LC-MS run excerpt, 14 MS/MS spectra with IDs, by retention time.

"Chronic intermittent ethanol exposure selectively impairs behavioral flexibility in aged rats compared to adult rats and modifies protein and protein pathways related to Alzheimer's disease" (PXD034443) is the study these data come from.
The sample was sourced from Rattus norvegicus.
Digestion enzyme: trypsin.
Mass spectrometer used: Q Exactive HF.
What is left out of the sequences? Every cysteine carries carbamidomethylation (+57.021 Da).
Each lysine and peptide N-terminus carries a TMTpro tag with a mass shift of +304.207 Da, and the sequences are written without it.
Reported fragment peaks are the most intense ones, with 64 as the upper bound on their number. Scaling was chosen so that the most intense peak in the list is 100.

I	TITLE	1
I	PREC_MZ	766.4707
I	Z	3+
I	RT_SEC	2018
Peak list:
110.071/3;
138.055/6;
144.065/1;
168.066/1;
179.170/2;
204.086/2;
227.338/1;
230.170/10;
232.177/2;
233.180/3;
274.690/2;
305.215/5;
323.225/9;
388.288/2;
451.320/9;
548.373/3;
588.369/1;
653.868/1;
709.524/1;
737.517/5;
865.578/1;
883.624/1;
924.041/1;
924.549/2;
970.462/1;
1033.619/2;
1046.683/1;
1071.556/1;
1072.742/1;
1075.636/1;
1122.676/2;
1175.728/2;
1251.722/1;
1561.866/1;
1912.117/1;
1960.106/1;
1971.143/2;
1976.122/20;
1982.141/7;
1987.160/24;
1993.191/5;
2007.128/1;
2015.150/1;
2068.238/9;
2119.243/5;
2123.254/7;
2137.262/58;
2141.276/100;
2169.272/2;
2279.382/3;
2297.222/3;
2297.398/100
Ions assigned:
tag ion	305.215
y1	451.320
y4²⁺	588.369
a1	709.524
b1	737.517
b2	865.578
y2	883.624
b7²⁺	924.041
b7²⁺ M+1	924.549
y3	1046.683
b4	1122.676
y4	1175.728
b5	1251.722
p	2297.398
First choice: KQQEEYKK
Probability correct: 0.90

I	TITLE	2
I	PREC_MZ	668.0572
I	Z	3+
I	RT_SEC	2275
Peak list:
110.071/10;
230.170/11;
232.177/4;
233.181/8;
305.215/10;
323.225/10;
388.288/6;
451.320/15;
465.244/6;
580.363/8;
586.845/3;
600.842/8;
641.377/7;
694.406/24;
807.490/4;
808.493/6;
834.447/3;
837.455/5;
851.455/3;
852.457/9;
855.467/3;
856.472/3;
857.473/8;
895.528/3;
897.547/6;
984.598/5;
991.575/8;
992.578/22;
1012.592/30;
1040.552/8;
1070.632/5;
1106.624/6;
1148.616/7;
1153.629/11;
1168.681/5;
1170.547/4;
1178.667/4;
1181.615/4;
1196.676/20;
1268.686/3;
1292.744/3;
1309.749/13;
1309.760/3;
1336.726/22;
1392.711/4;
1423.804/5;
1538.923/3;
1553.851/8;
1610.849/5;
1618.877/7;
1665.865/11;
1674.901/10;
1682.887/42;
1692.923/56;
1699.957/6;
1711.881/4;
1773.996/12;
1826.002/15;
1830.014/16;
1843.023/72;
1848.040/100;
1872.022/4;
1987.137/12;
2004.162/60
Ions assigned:
tag ion	305.215
y1	451.320
b1	465.244
y2	580.363
y3	694.406
y4	807.490
b2	897.547
y6	991.575
First choice: CKNPSINEK
Probability correct: 0.90

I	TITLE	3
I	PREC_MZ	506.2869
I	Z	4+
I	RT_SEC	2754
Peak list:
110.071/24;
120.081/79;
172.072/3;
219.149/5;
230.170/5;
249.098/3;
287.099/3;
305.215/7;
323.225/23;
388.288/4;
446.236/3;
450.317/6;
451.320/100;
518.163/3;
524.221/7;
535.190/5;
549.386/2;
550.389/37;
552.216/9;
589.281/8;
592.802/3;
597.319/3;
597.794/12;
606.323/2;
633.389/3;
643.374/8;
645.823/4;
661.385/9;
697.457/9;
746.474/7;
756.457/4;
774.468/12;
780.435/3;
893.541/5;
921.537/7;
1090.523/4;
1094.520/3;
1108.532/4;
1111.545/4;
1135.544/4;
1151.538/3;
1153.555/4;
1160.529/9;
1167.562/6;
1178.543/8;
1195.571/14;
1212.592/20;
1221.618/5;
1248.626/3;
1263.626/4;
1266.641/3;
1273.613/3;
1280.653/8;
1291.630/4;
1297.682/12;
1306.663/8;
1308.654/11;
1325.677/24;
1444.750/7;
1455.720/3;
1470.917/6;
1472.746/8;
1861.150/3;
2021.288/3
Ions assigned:
imm H	110.071
imm F	120.081
tag ion	305.215
y1	451.320
y2	550.389
b9-H2O²⁺	597.794
y3	697.457
b8-NH3	1094.520
b8	1111.545
b9-NH3	1195.571
b9	1212.592
a10	1297.682
b10-NH3	1308.654
b10	1325.677
a11	1444.750
b11-NH3	1455.720
b11	1472.746
First choice: NGDQHPSATLFVK
Probability correct: 0.90

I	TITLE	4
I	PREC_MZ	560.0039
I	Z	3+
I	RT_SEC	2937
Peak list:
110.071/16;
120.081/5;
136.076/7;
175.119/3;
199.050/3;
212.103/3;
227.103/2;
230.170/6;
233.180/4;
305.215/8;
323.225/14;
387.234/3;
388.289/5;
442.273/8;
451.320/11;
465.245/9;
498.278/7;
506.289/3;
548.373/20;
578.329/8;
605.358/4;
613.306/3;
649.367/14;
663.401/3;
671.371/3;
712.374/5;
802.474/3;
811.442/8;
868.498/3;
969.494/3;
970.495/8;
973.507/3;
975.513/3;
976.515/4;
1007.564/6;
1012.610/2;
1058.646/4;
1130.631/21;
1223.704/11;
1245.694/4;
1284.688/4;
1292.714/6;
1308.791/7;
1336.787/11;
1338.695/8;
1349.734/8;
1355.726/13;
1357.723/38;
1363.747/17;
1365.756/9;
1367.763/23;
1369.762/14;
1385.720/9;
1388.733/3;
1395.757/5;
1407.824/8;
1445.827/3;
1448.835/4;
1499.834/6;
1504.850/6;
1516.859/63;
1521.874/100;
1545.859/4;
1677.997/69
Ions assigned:
tag ion	305.215
y1	451.320
b1	465.245
y2	548.373
b2	578.329
b3	649.367
y3	663.401
y4-NH3	802.474
y6-NH3	1012.610
b7	1130.631
p	1677.997
First choice: CLAPIRDPK
Probability correct: 0.90

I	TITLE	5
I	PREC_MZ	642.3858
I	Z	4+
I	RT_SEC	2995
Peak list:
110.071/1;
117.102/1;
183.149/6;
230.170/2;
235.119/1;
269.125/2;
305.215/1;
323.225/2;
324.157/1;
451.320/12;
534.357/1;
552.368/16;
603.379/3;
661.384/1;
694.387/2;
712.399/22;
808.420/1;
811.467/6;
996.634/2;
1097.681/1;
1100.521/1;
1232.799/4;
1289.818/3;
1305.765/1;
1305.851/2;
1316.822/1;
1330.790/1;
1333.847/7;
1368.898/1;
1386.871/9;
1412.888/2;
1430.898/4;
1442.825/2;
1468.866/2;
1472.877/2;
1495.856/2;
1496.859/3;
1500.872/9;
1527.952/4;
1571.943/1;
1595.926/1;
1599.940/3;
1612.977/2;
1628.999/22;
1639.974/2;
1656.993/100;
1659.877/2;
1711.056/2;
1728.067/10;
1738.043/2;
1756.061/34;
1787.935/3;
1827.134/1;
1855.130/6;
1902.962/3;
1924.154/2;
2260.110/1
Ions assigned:
tag ion	305.215
internal PPE	324.157
y1	451.320
y2-H2O	534.357
y2	552.368
y3-H2O	694.387
y3	712.399
y4	811.467
b5	1232.799
a6	1305.851
b6-NH3	1316.822
b6	1333.847
b7-H2O	1412.888
b7	1430.898
b8	1527.952
a9	1628.999
b9-NH3	1639.974
b9	1656.993
a10	1728.067
b10-H2O	1738.043
b10	1756.061
a11	1827.134
b11	1855.130
First choice: KRPLETPPEVVCTK
Probability correct: 0.99

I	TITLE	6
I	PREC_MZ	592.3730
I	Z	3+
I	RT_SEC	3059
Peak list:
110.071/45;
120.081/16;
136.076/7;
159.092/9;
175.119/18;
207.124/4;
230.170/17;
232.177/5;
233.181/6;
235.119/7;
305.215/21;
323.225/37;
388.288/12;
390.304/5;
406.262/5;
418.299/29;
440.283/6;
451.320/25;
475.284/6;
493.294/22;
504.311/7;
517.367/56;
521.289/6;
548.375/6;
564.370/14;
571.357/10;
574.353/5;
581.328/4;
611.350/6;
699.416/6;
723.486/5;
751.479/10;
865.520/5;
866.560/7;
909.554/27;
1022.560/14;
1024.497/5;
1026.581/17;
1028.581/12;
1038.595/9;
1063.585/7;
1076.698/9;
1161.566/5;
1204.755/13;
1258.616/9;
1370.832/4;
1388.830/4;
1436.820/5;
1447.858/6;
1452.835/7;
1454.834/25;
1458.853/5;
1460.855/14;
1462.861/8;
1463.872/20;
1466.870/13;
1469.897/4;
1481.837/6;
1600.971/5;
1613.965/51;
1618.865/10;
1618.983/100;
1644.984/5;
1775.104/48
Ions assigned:
y1	175.119
tag ion	305.215
y5	571.357
y6	699.416
b2	866.560
y8	909.554
y9	1038.595
b4	1076.698
b5	1204.755
b7-H2O	1370.832
b7	1388.830
b8-H2O	1469.897
p	1775.104
First choice: KEPIQPSVLR
Probability correct: 0.90

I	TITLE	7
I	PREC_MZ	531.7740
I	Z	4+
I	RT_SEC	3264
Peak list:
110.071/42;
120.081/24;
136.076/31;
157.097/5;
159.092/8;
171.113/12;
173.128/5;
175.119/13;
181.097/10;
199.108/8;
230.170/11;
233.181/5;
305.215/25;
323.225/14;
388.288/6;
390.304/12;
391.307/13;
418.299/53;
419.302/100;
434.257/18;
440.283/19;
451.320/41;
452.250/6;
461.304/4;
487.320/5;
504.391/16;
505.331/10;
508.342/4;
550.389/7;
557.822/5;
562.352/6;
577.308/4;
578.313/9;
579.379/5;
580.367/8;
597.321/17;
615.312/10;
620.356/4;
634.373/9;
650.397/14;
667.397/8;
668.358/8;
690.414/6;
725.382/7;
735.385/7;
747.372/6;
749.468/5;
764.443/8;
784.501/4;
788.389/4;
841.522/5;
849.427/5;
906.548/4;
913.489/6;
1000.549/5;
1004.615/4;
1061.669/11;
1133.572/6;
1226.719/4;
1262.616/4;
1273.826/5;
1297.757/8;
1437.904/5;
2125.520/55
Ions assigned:
imm Y	136.076
tag ion	305.215
b1	434.257
y1	451.320
y2-NH3	562.352
y2	579.379
b2	597.321
b3	668.358
y3-NH3	690.414
First choice: EYAEDDNIYQQK
Probability correct: 0.90

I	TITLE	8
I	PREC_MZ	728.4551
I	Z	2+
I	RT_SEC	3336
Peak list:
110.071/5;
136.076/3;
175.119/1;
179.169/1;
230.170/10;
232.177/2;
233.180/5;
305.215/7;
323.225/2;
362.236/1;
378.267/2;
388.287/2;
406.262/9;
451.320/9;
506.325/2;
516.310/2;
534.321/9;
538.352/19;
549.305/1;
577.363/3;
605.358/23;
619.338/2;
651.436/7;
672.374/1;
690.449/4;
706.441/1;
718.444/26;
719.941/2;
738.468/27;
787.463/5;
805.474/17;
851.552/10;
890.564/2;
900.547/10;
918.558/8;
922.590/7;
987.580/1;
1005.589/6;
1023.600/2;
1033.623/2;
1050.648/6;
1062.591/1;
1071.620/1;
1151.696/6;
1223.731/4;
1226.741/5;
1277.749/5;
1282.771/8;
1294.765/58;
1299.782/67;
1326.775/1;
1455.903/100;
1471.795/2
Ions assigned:
tag ion	305.215
a1	378.267
b1	406.262
y1	451.320
a2	506.325
b2-H2O	516.310
b2	534.321
y2	538.352
a3	577.363
b3	605.358
y3	651.436
a4	690.449
b4	718.444
p-NH3²⁺	719.941
y4	738.468
b5-H2O	787.463
b5	805.474
y5	851.552
a6	890.564
b6-H2O	900.547
b6	918.558
y6	922.590
b7-H2O	987.580
b7	1005.589
y7-NH3	1033.623
y7	1050.648
p	1455.903
First choice: TQAISISK
Probability correct: 0.99

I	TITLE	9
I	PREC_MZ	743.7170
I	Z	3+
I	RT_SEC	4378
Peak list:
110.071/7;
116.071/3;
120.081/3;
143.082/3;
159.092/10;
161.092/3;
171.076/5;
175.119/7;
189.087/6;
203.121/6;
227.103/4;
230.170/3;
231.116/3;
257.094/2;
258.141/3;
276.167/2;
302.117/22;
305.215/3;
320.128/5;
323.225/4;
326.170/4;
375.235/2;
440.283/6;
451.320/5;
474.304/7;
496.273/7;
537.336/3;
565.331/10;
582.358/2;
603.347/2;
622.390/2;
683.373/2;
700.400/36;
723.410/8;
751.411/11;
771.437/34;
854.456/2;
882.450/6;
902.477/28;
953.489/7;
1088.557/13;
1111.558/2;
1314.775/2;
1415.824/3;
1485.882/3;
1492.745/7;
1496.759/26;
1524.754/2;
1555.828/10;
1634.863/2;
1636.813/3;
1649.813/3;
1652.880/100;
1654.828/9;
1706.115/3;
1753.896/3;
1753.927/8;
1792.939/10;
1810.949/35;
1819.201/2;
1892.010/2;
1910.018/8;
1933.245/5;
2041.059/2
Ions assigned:
imm W	159.092
y1	175.119
y2	276.167
tag ion	305.215
internal PEV	326.170
y3	375.235
y4	474.304
y5	603.347
y6-NH3	683.373
y6	700.400
b4	723.410
y7	771.437
y8	902.477
y9	1088.557
First choice: STMVGTPYWMAPEVVTR
Probability correct: 0.99

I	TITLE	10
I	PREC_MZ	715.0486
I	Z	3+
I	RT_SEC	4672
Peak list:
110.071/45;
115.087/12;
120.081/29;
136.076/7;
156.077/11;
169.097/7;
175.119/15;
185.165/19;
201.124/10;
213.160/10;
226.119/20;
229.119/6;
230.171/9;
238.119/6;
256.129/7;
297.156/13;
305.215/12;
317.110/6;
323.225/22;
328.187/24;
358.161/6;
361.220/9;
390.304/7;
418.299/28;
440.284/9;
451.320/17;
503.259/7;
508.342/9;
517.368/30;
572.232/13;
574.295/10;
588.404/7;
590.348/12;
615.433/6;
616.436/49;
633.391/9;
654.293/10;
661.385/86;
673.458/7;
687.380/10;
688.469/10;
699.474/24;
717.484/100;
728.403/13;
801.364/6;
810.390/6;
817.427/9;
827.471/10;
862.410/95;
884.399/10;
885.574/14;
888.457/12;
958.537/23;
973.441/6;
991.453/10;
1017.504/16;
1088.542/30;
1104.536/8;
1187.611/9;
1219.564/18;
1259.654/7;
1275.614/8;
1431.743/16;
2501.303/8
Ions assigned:
y1	175.119
tag ion	305.215
y4	503.259
y5	574.295
b3	590.348
a4	633.391
b4	661.385
y6	687.380
First choice: DLGAPQAVAEAELAEAQR
Probability correct: 0.90

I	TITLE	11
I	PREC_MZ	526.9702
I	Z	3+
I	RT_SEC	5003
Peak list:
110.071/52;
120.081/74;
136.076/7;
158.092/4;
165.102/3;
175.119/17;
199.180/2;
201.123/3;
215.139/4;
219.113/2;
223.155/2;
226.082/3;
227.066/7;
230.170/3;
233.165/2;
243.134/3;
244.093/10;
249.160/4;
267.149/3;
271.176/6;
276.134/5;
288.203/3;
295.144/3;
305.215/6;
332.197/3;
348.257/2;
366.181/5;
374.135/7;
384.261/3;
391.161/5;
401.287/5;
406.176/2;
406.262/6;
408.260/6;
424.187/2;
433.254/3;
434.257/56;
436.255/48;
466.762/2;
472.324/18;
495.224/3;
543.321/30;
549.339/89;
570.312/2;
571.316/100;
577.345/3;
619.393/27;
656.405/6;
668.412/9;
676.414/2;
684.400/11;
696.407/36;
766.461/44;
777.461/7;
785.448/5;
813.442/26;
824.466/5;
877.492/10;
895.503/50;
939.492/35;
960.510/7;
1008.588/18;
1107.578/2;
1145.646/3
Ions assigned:
imm H	110.071
imm F	120.081
y1-NH3	158.092
y1	175.119
internal LE-CO	215.139
internal FA	219.113
internal LE	243.134
internal FF-CO	267.149
y2-NH3	271.176
y2	288.203
internal FF	295.144
tag ion	305.215
internal FAL	332.197
internal FFA	366.181
y3-NH3	384.261
y3	401.287
internal EFF-H2O	406.176
a1	406.262
internal EFF	424.187
b1	434.257
y4	472.324
internal EFFA	495.224
a2	543.321
b2	571.316
y5	619.393
a3	656.405
b3	684.400
y6	766.461
a4	785.448
b4	813.442
y7-H2O	877.492
y7	895.503
b5	960.510
y8	1008.588
b6	1107.578
y9	1145.646
First choice: EHLEFFALLR
Probability correct: 0.99

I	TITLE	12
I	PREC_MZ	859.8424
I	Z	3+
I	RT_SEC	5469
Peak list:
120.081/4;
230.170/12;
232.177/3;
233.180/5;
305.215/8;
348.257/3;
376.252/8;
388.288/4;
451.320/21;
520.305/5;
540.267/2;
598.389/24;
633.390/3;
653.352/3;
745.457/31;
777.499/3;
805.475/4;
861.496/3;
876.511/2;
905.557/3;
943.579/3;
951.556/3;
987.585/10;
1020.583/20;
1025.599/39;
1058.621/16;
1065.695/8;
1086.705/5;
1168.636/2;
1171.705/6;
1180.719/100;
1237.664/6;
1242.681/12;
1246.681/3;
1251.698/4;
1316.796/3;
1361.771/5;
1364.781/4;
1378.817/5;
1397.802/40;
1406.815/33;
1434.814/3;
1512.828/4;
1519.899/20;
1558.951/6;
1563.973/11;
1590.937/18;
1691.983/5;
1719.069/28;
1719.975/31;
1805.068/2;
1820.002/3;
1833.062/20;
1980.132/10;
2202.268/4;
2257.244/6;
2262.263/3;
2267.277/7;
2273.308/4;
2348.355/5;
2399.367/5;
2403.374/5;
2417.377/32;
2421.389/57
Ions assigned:
imm F	120.081
tag ion	305.215
a1	348.257
b1	376.252
y1	451.320
b3	520.305
internal PEIAE	540.267
y2	598.389
b4	633.390
internal PEIAEL	653.352
y3	745.457
y5	987.585
y6	1058.621
b5	1065.695
y7	1171.705
b6	1180.719
a8	1378.817
y9	1397.802
b8	1406.815
y10	1512.828
b9	1519.899
b10	1590.937
a11	1691.983
b11	1719.975
a12	1805.068
b12	1833.062
b13	1980.132
y14	2202.268
First choice: AGSLKDPEIAELFFK
Probability correct: 0.99

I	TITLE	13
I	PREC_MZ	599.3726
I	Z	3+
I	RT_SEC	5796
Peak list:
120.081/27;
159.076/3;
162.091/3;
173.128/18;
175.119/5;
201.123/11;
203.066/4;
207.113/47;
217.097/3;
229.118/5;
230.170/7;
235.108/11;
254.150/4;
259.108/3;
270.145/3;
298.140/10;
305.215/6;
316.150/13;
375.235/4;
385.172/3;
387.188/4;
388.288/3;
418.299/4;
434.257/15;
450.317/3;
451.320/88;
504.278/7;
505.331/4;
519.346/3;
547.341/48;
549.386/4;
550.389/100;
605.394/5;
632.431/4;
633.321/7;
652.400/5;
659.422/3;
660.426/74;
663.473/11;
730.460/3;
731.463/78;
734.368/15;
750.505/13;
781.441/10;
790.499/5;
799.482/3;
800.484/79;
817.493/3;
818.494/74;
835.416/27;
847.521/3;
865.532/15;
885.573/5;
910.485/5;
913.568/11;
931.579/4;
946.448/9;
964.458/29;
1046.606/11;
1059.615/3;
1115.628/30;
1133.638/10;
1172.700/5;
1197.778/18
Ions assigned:
internal AS	159.076
internal SI-CO	173.128
internal SI	201.123
internal DS	203.066
internal ID	229.118
internal SID-H2O	298.140
tag ion	305.215
internal SID	316.150
internal ASID	387.188
b1	434.257
y1	451.320
a2	519.346
b2	547.341
y2	550.389
a3	632.431
b3	660.426
y3	663.473
b4	731.463
y4	750.505
a5	790.499
b5-H2O	800.484
b5	818.494
y5-H2O	847.521
y5	865.532
b6-H2O	913.568
b6	931.579
b7	1046.606
b8-H2O	1115.628
b8	1133.638
First choice: ELLASIDSLVK
Probability correct: 0.99

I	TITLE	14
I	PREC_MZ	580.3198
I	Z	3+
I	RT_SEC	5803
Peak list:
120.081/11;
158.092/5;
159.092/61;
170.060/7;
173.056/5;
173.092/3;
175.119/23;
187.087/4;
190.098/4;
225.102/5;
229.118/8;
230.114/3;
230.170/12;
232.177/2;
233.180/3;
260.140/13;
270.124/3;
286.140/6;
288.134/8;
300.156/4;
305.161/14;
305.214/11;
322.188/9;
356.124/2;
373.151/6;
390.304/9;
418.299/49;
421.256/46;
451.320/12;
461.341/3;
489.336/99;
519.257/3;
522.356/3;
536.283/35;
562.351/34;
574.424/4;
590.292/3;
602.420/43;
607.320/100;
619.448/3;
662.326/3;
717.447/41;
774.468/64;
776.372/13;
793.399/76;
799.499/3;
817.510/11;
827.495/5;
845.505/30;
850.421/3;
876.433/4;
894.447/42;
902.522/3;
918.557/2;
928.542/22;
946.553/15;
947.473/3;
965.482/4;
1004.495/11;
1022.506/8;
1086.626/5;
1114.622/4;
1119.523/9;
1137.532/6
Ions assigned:
imm F	120.081
y1-NH3	158.092
imm W	159.092
internal DG	173.056
internal AT	173.092
y1	175.119
internal LD	229.118
internal GAT	230.114
internal TW-CO	260.140
internal TW-H2O	270.124
internal LDG	286.140
internal TW	288.134
internal ALD	300.156
y2-NH3	305.161
tag ion	305.214
y2	322.188
internal WAD	373.151
a1	390.304
b1	418.299
y3	421.256
a2	461.341
b2	489.336
y4-NH3	519.257
y4	536.283
a3	574.424
y5-NH3	590.292
b3	602.420
y5	607.320
b4	717.447
b5	774.468
y6-NH3	776.372
y6	793.399
a6	817.510
b6-H2O	827.495
b6	845.505
y7-H2O	876.433
y7	894.447
a7	918.557
b7-H2O	928.542
b7	946.553
y8-H2O	947.473
y8	965.482
y9-H2O	1004.495
y9	1022.506
b8-H2O	1114.622
y10-H2O	1119.523
y10	1137.532
First choice: LALDGATWADVFR
Probability correct: 0.99